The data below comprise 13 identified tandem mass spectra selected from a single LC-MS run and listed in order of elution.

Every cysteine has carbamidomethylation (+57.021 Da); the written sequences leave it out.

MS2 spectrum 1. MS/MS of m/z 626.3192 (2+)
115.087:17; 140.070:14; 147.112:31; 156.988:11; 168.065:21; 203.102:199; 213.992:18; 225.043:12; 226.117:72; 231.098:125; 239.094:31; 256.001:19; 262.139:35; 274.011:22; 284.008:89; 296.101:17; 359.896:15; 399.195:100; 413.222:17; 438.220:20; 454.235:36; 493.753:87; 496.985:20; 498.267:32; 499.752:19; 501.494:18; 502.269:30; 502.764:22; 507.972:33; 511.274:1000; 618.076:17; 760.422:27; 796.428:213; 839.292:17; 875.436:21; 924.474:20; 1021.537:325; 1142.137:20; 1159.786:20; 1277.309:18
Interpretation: TEPQGQLVHDK
How sure: 99%
Formula: C53H86N16O19; Matched intensity: 78%; Bond coverage: 7 of 10; Order not shown by the fragments: T1-E2, G5-L7
Ions assigned:
m/z 147.112: y1
m/z 203.102: a2
m/z 226.117: internal PQ
m/z 231.098: b2
m/z 262.139: y2
m/z 399.195: y3
m/z 454.235: y8-NH3^2
m/z 498.267: y4
m/z 502.269: y9-H2O^2
m/z 502.764: y9-NH3^2
m/z 511.274: y9^2
m/z 796.428: y7
m/z 924.474: y8
m/z 1021.537: y9

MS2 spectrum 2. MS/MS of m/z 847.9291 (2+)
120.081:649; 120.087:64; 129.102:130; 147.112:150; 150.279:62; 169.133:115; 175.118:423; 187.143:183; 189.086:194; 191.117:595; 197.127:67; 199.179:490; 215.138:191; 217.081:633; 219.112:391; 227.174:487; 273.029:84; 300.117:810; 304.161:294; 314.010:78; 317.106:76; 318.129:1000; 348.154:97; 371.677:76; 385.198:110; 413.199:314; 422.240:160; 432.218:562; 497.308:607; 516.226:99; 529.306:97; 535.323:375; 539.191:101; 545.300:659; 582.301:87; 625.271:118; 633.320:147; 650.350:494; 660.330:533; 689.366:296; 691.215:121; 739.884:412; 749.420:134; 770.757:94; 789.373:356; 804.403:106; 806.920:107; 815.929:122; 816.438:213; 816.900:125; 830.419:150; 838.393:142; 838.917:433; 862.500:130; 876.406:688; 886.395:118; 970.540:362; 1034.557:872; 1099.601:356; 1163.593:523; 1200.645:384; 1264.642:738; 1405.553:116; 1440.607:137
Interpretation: SETLTEGDLVDLM(ox)KK
How sure: 99%
Formula: C71H123N17O28S; Matched intensity: 51%; Bond coverage: 12 of 14; Order not shown by the fragments: G7-D8, M13-K14
Ions assigned:
m/z 129.102: y1-H2O
m/z 147.112: y1
m/z 187.143: internal TL-CO
m/z 189.086: a2
m/z 197.127: internal TL-H2O
m/z 215.138: internal TL
m/z 217.081: b2
m/z 300.117: b3-H2O
m/z 318.129: b3
m/z 413.199: b4-H2O
m/z 422.240: y3
m/z 535.323: y4
m/z 582.301: y10^2
m/z 633.320: y5-NH3
m/z 650.350: y5
m/z 689.366: y12^2
m/z 739.884: y13^2
m/z 749.420: y6
m/z 804.403: y14^2
m/z 815.929: p-CH4SO^2
m/z 816.438: p-CH4SO^2 iso1
m/z 838.917: p-H2O^2
m/z 862.500: y7
m/z 1034.557: y9
m/z 1099.601: y10-CH4SO
m/z 1163.593: y10
m/z 1200.645: y11-CH4SO
m/z 1264.642: y11

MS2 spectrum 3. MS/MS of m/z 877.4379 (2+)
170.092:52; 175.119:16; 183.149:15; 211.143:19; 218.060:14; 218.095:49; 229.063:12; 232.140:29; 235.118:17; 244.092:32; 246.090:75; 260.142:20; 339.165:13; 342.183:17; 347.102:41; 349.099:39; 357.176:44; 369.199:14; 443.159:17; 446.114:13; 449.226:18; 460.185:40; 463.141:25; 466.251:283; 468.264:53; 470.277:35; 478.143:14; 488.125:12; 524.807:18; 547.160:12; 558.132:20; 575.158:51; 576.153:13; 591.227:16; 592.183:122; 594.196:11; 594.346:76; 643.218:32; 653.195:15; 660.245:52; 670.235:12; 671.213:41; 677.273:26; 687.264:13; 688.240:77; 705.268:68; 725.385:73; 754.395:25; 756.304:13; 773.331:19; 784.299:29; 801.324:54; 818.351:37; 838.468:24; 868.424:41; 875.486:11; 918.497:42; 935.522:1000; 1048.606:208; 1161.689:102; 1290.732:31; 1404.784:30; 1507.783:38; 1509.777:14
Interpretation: (ac)-M(ox)CNELLPIMKPHGR
How sure: 90%
Formula: C74H124N22O21S3; Matched intensity: 71%; Bond coverage: 12 of 13; Order not shown by the fragments: M1-C2
Ions assigned:
m/z 175.119: y1
m/z 183.149: internal LP-CO
m/z 211.143: internal LP
m/z 232.140: y2
m/z 235.118: internal PH
m/z 244.092: internal NE
m/z 260.142: internal MK
m/z 339.165: internal NEL-H2O
m/z 342.183: internal PIM
m/z 357.176: internal NEL
m/z 369.199: y3
m/z 446.114: b3-H2O
m/z 449.226: y4-NH3
m/z 466.251: y4
m/z 468.264: y8^2
m/z 470.277: internal PIMK
m/z 524.807: y9^2
m/z 575.158: b4-H2O
m/z 594.346: y5
m/z 688.240: b5-H2O
m/z 725.385: y6
m/z 801.324: b6-H2O
m/z 838.468: y7
m/z 868.424: p-H2O^2
m/z 918.497: y8-NH3
m/z 935.522: y8
m/z 1048.606: y9
m/z 1161.689: y10
m/z 1290.732: y11
m/z 1404.784: y12

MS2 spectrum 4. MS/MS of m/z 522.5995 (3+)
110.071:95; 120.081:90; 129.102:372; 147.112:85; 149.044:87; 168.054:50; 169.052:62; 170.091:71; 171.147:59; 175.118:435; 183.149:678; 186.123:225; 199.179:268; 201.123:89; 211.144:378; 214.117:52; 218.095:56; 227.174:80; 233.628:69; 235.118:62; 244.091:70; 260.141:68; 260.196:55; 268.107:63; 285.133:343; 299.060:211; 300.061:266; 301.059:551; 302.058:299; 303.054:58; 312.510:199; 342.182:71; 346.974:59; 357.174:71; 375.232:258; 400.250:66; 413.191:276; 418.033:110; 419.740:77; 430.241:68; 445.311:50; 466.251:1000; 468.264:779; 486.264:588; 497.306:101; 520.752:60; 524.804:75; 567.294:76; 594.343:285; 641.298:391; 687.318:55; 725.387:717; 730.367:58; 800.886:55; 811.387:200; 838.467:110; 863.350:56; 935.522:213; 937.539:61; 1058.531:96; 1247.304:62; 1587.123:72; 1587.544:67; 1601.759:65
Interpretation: CN(deam)ELLPIMKPHGR
How sure: 98%
Formula: C67H112N20O19S2; Matched intensity: 33%; Bond coverage: 7 of 12; Order not shown by the fragments: C1-L4, P10-G12
Ions assigned:
m/z 110.071: Imm-H
m/z 175.118: y1
m/z 233.628: y4^2
m/z 342.182: internal PIM
m/z 419.740: y7^2
m/z 466.251: y4
m/z 468.264: y8^2
m/z 524.804: y9^2
m/z 594.343: y5
m/z 725.387: y6
m/z 838.467: y7
m/z 935.522: y8

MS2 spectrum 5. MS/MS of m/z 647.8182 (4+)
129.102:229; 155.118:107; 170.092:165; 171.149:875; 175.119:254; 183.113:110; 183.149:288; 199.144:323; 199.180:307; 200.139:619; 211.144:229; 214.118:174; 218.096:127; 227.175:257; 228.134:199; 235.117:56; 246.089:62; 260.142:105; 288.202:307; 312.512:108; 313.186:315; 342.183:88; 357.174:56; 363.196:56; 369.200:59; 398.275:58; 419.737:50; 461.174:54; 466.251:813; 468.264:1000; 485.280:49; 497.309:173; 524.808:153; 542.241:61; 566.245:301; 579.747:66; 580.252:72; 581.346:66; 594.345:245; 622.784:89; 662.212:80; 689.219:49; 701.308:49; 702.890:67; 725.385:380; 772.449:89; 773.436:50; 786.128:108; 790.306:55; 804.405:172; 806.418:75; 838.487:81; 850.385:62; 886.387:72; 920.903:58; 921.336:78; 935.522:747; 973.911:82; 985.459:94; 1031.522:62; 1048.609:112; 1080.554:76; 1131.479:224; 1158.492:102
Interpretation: (ac)-NFFATRNMCNELLPIMKPHGR
How sure: 90%
Formula: C113H178N34O30S3; Matched intensity: 36%; Bond coverage: 10 of 20; Order not shown by the fragments: N1-C9, N10-E11, H19-G20
Ions assigned:
m/z 175.119: y1
m/z 312.512: y8^3
m/z 342.183: internal PIM
m/z 357.174: internal NEL
m/z 363.196: y6^2
m/z 369.200: y3
m/z 419.737: y7^2
m/z 466.251: y4
m/z 468.264: y8^2
m/z 524.808: y9^2
m/z 581.346: y10^2
m/z 594.345: y5
m/z 702.890: y12^2
m/z 725.385: y6
m/z 935.522: y8
m/z 1048.609: y9

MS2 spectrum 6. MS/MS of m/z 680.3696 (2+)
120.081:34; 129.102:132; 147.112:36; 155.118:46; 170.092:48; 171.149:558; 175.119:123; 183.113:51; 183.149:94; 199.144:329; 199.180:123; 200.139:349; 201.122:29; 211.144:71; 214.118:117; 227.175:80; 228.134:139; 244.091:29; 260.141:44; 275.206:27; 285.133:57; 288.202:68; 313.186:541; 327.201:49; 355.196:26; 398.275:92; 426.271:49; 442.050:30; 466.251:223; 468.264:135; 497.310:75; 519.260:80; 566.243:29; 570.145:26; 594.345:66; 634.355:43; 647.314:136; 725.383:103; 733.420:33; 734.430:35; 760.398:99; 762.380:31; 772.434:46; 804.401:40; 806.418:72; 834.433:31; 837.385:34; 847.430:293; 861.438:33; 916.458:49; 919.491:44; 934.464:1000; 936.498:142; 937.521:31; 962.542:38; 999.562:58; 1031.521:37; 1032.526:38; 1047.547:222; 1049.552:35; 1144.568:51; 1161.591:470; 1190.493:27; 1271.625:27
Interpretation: VVNISSLQCLRA
How sure: 90%
Formula: C57H102N18O18S; Matched intensity: 54%; Bond coverage: 7 of 11; Order not shown by the fragments: C9-A12
Ions assigned:
m/z 171.149: a2
m/z 199.144: b2
m/z 201.122: internal IS
m/z 313.186: b3
m/z 327.201: internal VNI
m/z 426.271: b4
m/z 519.260: y4
m/z 647.314: y5
m/z 760.398: y6
m/z 847.430: y7
m/z 916.458: y8-H2O
m/z 934.464: y8
m/z 1047.547: y9
m/z 1144.568: y10-NH3
m/z 1161.591: y10

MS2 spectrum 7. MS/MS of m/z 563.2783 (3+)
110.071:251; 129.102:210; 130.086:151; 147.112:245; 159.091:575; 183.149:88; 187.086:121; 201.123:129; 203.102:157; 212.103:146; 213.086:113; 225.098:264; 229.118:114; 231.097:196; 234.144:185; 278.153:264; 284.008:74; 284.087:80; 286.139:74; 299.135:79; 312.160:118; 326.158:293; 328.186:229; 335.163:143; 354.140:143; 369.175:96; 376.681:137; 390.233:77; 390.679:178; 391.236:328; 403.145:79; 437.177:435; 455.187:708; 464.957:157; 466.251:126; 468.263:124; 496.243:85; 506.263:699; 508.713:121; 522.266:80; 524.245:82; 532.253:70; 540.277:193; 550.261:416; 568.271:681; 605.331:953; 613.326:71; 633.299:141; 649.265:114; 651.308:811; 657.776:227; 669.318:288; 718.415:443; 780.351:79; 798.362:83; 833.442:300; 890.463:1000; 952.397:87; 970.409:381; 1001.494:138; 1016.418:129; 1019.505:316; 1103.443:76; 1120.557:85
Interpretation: HSETLTEGDLVDLMK
How sure: 99%
Formula: C71H118N18O27S; Matched intensity: 78%; Bond coverage: 13 of 14; Order not shown by the fragments: H1-S2
Ions assigned:
m/z 110.071: Imm-H
m/z 129.102: y1-H2O
m/z 130.086: y1-NH3
m/z 147.112: y1
m/z 201.123: internal DL-CO
m/z 203.102: internal ET-CO
m/z 213.086: internal ET-H2O
m/z 225.098: b2
m/z 229.118: internal DL
m/z 231.097: internal ET
m/z 278.153: y2
m/z 286.139: internal GDL
m/z 326.158: b6-H2O^2
m/z 328.186: internal DLV
m/z 335.163: b6^2
m/z 354.140: b3
m/z 390.679: b7-H2O^2
m/z 391.236: y3
m/z 403.145: internal TEGD
m/z 437.177: b4-H2O
m/z 455.187: b4
m/z 506.263: y4
m/z 540.277: a5
m/z 550.261: b5-H2O
m/z 568.271: b5
m/z 605.331: y5
m/z 651.308: b6-H2O
m/z 669.318: b6
m/z 718.415: y6
m/z 780.351: b7-H2O
m/z 798.362: b7
m/z 833.442: y7
m/z 890.463: y8
m/z 952.397: b9-H2O
m/z 970.409: b9
m/z 1001.494: y9-H2O
m/z 1019.505: y9
m/z 1120.557: y10

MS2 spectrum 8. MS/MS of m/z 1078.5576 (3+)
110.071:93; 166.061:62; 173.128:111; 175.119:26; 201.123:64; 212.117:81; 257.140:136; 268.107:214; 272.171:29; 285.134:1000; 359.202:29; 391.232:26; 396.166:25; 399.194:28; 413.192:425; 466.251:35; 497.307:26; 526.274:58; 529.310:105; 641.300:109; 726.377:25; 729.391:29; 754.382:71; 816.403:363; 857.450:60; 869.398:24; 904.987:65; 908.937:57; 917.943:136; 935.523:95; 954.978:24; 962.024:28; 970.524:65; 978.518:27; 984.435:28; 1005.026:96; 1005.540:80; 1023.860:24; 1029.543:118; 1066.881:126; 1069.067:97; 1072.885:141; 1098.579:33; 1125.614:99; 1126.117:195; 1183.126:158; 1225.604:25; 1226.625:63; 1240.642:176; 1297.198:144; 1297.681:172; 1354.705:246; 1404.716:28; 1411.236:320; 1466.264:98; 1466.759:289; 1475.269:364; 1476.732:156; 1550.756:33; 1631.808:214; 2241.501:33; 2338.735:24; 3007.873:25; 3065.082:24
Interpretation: FHQLDIDDLQSIRALRDFLRKEYGGLD
How sure: 90%
Formula: C144H225N41O44; Matched intensity: 61%; Bond coverage: 9 of 26; Order not shown by the fragments: F1-H2, Q10-I12, R13-D27
Ions assigned:
m/z 110.071: Imm-H
m/z 173.128: internal SI-CO
m/z 201.123: internal SI
m/z 257.140: a2
m/z 285.134: b2
m/z 396.166: b3-NH3
m/z 413.192: b3
m/z 526.274: b4
m/z 641.300: b5
m/z 754.382: b6
m/z 904.987: y15^2
m/z 984.435: b8
m/z 1069.067: y18^2
m/z 1072.885: p-NH3^3
m/z 1125.614: y19^2
m/z 1126.117: y19^2 iso1
m/z 1183.126: y20^2
m/z 1240.642: y21^2
m/z 1297.198: y22^2
m/z 1354.705: y23^2
m/z 1411.236: y24^2
m/z 1466.264: y25-H2O^2
m/z 1466.759: y25-NH3^2
m/z 1475.269: y25^2

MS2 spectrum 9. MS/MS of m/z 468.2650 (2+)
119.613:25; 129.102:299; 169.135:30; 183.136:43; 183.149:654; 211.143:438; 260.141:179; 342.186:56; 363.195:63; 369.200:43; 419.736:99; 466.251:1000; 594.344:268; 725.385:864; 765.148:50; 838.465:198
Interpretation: PIMKPHGR
How sure: 99%
Formula: C41H70N14O9S; Matched intensity: 90%; Bond coverage: 5 of 7; Order not shown by the fragments: H6-R8
Ions assigned:
m/z 183.149: a2
m/z 211.143: b2
m/z 260.141: internal MK
m/z 342.186: b3
m/z 363.195: y6^2
m/z 369.200: y3
m/z 419.736: y7^2
m/z 466.251: y4
m/z 594.344: y5
m/z 725.385: y6
m/z 838.465: y7

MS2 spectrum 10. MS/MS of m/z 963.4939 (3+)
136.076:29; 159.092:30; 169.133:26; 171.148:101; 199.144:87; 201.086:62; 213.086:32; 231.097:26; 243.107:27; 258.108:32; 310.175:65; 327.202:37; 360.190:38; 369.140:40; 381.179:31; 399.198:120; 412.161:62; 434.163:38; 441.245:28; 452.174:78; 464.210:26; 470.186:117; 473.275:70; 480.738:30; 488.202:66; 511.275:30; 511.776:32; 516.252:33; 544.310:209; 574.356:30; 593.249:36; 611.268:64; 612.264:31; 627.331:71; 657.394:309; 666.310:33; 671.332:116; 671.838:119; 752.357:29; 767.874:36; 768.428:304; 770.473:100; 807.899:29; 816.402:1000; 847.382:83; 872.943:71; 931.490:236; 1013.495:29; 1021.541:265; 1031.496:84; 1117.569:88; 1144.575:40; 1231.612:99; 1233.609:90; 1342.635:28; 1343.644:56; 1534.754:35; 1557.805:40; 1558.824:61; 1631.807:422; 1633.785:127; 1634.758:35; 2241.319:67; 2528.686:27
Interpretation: EGAETPVYLALLPPDATEPQGQLVHDK
How sure: 90%
Formula: C129H202N32O43; Matched intensity: 60%; Bond coverage: 9 of 26; Order not shown by the fragments: E1-A3, E4-T5, P6-Y8, L9-A10, P14-E18, P19-V24, H25-K27
Ions assigned:
m/z 136.076: Imm-Y
m/z 201.086: internal AE
m/z 213.086: internal PD
m/z 231.097: internal ET
m/z 258.108: b3
m/z 360.190: internal PVY
m/z 369.140: b4-H2O
m/z 381.179: internal PPDA
m/z 399.198: y3
m/z 470.186: b5-H2O
m/z 473.275: internal PVYL
m/z 488.202: b5
m/z 511.275: y9^2
m/z 511.776: y9^2 iso1
m/z 544.310: internal PVYLA
m/z 611.268: internal PPDATE
m/z 657.394: internal PVYLAL
m/z 666.310: b7-H2O
m/z 767.874: y14^2
m/z 807.899: y15-NH3^2
m/z 816.402: y15^2
m/z 847.382: b8
m/z 872.943: y16^2
m/z 1013.495: b10-H2O
m/z 1021.541: y9
m/z 1031.496: b10
m/z 1144.575: b11
m/z 1233.609: y11-H2O
m/z 1534.754: y14
m/z 1631.807: y15

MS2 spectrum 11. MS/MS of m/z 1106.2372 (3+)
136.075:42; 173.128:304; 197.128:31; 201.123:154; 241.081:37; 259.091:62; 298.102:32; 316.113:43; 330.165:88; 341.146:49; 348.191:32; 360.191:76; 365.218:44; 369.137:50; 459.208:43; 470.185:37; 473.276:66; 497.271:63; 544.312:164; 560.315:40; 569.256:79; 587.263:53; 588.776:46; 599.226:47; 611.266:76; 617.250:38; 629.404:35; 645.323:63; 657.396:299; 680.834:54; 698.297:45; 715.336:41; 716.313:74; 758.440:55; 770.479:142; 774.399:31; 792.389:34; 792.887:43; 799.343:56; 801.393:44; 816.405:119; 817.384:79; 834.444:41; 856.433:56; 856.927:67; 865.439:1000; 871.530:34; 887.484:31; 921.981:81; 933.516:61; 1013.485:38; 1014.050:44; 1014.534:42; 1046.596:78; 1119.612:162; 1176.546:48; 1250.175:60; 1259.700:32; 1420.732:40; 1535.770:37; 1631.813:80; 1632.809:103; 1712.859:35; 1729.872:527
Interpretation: TVEEGAETPVYLALLPPDATEPQGQLVHDKV
How sure: 90%
Formula: C148H234N36O50; Matched intensity: 35%; Bond coverage: 8 of 30; Order not shown by the fragments: T1-V2, G5-A6, T8-V10, A13-V31
Ions assigned:
m/z 136.075: Imm-Y
m/z 173.128: a2
m/z 201.123: b2
m/z 298.102: internal EEG-H2O
m/z 316.113: internal EEG
m/z 330.165: b3
m/z 348.191: internal YLA
m/z 360.191: internal PVY
m/z 459.208: b4
m/z 473.276: internal PVYL
m/z 544.312: internal PVYLA
m/z 569.256: b6-H2O
m/z 587.263: b6
m/z 611.266: internal PPDATE
m/z 657.396: internal PVYLAL
m/z 698.297: b7-H2O
m/z 716.313: b7
m/z 799.343: b8-H2O
m/z 856.927: y16-H2O^2
m/z 1013.485: b10
m/z 1014.534: y19^2
m/z 1176.546: b11
m/z 1420.732: y27-H2O^2
m/z 1712.859: y16-H2O

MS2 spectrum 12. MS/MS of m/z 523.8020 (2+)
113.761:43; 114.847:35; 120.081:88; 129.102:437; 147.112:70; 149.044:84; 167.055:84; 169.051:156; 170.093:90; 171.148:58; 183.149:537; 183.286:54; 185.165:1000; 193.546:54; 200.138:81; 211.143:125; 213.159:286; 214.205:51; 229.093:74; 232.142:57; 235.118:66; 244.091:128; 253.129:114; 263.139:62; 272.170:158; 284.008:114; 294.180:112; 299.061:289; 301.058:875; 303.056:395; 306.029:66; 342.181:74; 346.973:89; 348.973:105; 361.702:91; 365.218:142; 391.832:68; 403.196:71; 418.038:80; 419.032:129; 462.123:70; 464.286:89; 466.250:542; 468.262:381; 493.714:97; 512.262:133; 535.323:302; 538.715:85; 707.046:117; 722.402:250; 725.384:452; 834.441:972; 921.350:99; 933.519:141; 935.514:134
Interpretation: LVNNAAVAFK
How sure: 99%
Formula: C48H79N13O13; Matched intensity: 34%; Bond coverage: 7 of 9; Order not shown by the fragments: N3-A5
Ions assigned:
m/z 120.081: Imm-F
m/z 129.102: y1-H2O
m/z 147.112: y1
m/z 185.165: a2
m/z 213.159: b2
m/z 294.180: y2
m/z 365.218: y3
m/z 464.286: y4
m/z 535.323: y5
m/z 834.441: y8
m/z 933.519: y9

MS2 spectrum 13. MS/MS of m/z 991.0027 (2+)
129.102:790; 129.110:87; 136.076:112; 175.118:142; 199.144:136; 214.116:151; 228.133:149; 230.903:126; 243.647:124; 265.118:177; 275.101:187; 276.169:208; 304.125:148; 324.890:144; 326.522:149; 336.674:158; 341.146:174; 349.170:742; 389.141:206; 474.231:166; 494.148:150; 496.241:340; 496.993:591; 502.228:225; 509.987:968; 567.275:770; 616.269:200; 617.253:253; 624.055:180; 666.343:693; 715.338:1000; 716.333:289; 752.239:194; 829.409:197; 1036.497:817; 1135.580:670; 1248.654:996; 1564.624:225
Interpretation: EYGGLNVLVNNAAVAFKSD
How sure: 90%
Formula: C88H137N23O29; Matched intensity: 62%; Bond coverage: 7 of 18; Order not shown by the fragments: E1-V7, N10-A13, K17-D19
Ions assigned:
m/z 136.076: Imm-Y
m/z 214.116: internal NV
m/z 228.133: internal LN
m/z 265.118: a2
m/z 275.101: b2-H2O
m/z 276.169: internal FK
m/z 349.170: y3
m/z 389.141: b4-H2O
m/z 496.241: y4
m/z 502.228: b5-H2O
m/z 567.275: y5
m/z 616.269: b6-H2O
m/z 617.253: b6-NH3
m/z 666.343: y6
m/z 715.338: b7-H2O
m/z 829.409: b8-NH3
m/z 1036.497: y10
m/z 1135.580: y11
m/z 1248.654: y12

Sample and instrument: Taxon: Homo sapiens. The experiment used HCD for fragmentation.